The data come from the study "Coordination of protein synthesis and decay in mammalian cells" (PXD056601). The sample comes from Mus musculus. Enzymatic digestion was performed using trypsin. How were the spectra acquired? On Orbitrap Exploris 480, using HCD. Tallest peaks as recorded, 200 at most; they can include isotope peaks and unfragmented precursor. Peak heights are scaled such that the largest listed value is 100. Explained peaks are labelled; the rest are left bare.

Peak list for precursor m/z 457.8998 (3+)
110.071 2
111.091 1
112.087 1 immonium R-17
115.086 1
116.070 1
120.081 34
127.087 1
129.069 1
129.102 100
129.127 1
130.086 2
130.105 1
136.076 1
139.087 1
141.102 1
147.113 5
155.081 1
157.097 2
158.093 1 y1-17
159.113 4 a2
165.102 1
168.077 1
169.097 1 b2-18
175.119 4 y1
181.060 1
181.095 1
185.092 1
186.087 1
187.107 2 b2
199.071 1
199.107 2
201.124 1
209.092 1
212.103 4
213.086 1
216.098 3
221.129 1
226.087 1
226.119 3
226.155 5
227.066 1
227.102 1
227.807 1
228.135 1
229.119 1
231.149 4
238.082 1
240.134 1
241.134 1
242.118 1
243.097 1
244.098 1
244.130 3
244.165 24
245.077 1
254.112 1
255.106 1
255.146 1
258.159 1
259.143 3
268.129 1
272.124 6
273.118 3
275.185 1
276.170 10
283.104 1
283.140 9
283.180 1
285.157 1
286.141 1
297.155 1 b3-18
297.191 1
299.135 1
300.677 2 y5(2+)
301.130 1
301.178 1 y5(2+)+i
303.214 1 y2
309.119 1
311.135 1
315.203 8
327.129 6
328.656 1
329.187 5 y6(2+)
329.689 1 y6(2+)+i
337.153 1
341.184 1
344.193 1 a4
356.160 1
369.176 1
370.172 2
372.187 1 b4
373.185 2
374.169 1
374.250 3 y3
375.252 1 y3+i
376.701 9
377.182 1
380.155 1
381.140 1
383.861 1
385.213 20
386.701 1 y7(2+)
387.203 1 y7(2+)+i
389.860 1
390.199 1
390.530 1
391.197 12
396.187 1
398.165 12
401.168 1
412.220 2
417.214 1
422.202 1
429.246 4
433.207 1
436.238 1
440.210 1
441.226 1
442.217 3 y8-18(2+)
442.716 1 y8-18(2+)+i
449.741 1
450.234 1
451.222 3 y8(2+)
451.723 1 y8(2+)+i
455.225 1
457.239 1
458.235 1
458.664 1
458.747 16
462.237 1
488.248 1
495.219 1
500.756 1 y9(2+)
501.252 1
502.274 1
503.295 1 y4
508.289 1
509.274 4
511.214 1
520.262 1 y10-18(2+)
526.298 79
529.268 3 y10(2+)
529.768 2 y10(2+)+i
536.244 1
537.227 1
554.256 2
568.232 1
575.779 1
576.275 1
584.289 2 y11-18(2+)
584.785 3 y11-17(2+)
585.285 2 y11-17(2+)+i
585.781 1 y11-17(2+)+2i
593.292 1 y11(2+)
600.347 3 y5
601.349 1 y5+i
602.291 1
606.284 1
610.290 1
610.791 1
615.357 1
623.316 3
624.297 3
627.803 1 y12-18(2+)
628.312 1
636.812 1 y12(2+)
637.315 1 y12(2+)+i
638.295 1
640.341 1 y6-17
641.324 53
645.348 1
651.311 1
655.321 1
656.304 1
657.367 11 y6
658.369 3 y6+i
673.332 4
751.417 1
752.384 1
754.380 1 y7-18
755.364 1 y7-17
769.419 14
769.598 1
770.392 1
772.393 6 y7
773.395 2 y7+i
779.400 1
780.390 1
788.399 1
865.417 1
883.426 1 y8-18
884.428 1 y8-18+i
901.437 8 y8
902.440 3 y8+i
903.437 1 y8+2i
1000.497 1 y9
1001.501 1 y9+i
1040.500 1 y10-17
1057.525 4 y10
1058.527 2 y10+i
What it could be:
1) VSQGVEDGPEAKR (fairly confident, 90%)
Monoisotopic mass: 1370.6790 Da; Explained intensity: 16%; Cleavages seen: 12 of 12; Order not shown by the fragments: none
Further peaks fit a co-eluting peptide: FKDPNAPK (2+, m/z 458.75): y1 147.113, y2 244.165, b2 276.170, y3 315.203, b3 391.197, y4 429.246, b4 488.248, y5 526.298, b5 602.291, y6 641.324, b6 673.332, y7 769.419